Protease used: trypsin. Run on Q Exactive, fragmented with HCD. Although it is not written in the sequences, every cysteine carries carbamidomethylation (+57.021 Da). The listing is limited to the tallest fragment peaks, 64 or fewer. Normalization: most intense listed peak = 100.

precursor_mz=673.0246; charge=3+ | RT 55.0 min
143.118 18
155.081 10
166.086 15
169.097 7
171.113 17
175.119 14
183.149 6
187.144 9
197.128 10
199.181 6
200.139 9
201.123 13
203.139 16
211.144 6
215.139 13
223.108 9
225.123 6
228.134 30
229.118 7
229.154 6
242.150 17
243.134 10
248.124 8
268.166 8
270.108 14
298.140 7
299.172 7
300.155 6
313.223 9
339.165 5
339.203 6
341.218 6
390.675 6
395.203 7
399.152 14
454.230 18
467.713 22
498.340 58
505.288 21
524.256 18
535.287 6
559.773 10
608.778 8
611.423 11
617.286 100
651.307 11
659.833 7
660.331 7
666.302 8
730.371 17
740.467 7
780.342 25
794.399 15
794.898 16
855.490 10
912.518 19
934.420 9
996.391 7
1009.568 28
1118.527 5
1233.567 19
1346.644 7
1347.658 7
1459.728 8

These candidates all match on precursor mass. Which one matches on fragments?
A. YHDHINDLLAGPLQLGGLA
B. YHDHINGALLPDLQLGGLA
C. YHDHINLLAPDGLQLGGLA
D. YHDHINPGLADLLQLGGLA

D, that is, YHDHINPGLADLLQLGGLA. b and y ions matched: 8 for A, 8 for B, 8 for C and 14 for D.

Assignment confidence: 99%
Explained peaks:
203.139 y2
228.134 internal LGG
242.150 y3-18
268.166 internal PGL
299.172 y4-18
300.155 internal LAD
339.203 internal PGLA
341.218 internal LGGL
390.675 b6(2+)
454.230 internal PGLAD
467.713 b8(2+)
524.256 b9(2+)
559.773 b10(2+)
608.778 b11-17(2+)
617.286 b11(2+)
666.302 b5
730.371 b13(2+)
780.342 b6
794.399 b14(2+)
794.898 b14(2+) isotope
934.420 b8
1233.567 b11
1346.644 b12
1347.658 b12 isotope
1459.728 b13